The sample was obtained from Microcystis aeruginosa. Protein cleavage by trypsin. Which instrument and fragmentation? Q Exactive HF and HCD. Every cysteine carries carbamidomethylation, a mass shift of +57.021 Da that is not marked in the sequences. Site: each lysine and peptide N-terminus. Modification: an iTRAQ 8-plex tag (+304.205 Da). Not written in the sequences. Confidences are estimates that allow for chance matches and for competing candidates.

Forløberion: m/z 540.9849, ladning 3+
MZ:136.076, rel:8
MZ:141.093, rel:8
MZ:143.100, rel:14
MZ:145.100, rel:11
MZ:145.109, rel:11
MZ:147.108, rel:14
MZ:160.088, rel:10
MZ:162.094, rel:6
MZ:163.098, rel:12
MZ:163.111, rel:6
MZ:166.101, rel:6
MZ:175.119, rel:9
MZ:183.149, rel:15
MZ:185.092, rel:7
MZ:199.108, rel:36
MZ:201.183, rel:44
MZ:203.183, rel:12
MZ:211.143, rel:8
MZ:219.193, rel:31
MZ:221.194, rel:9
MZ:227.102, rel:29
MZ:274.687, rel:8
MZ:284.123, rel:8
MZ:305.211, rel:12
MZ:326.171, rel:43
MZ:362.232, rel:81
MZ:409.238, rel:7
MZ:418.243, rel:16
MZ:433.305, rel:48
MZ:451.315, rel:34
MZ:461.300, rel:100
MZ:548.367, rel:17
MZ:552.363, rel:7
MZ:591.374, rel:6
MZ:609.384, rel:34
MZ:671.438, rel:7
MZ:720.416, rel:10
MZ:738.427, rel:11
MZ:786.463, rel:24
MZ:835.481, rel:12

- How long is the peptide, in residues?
  10 residues.

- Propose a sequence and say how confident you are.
  GVPLDPEGTK
Conf.: 0.99

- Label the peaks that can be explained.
  183.15: internal-PL-CO | 199.11: internal-PE-CO | 211.14: internal-PL | 227.10: internal-PE | 284.12: internal-PEG | 305.21: intact tag | 326.17: internal-PLD | 362.23: b1 | 409.24: y5-H2O++ | 418.24: y5++ | 433.31: a2 | 451.32: y1 | 461.30: b2 | 552.36: y2 | 591.37: y3-H2O | 609.38: y3 | 671.44: b4 | 720.42: y4-H2O | 738.43: y4 | 786.46: b5 | 835.48: y5

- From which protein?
  Transcriptional regulator (MAE_13690, B0JU03), residues 60 to 69.